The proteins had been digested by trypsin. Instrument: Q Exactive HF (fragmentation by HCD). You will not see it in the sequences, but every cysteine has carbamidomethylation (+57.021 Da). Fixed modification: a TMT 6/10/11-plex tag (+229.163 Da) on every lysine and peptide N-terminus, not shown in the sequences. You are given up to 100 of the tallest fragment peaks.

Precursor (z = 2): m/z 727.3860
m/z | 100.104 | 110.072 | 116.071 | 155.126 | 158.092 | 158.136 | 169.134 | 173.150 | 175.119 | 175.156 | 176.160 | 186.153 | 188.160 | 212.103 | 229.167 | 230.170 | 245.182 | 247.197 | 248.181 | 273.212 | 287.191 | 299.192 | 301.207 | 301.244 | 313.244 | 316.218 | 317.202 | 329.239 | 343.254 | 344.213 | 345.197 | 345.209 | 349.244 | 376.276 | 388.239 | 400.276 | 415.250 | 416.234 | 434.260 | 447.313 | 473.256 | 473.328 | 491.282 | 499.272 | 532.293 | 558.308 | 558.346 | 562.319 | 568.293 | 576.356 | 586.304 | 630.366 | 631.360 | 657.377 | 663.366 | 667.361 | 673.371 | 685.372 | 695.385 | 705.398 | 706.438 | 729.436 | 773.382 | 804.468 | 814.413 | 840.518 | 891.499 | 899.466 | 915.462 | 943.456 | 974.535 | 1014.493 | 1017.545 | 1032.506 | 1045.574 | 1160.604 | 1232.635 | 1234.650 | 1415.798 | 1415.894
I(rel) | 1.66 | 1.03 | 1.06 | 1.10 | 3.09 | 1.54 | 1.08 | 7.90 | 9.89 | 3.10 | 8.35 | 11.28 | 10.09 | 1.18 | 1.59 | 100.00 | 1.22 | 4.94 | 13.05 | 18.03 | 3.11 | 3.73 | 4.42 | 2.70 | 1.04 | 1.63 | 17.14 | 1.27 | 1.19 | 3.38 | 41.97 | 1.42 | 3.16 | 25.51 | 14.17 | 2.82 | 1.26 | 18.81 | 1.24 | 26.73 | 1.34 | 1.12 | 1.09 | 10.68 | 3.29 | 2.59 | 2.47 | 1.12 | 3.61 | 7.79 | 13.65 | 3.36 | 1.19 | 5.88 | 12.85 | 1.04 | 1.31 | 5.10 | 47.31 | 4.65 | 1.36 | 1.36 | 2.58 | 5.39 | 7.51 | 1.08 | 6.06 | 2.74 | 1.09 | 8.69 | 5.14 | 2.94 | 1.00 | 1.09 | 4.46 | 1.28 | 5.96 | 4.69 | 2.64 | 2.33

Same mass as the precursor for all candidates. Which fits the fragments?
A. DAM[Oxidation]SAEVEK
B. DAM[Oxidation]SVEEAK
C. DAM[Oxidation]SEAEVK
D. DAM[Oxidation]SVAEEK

B, peptide DAM[Oxidation]SVEEAK. Matched b and y ions stand at 5 for A, 8 for B, 5 for C and 6 for D.

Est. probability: 99%
Peak annotations: 230.17 intact tag; 317.20 a1; 345.20 b1; 376.28 y1; 388.24 a2; 416.23 b2; 447.31 y2; 499.27 b3-CH4SO; 558.35 y3-H2O; 576.36 y3; 586.30 b4-CH4SO; 685.37 b5-CH4SO; 695.39 p-CH4SO^2; 705.40 y4; 804.47 y5; 814.41 b6-CH4SO; 891.50 y6; 943.46 b7-CH4SO; 974.54 y7-CH4SO; 1014.49 b8-CH4SO; 1045.57 y8-CH4SO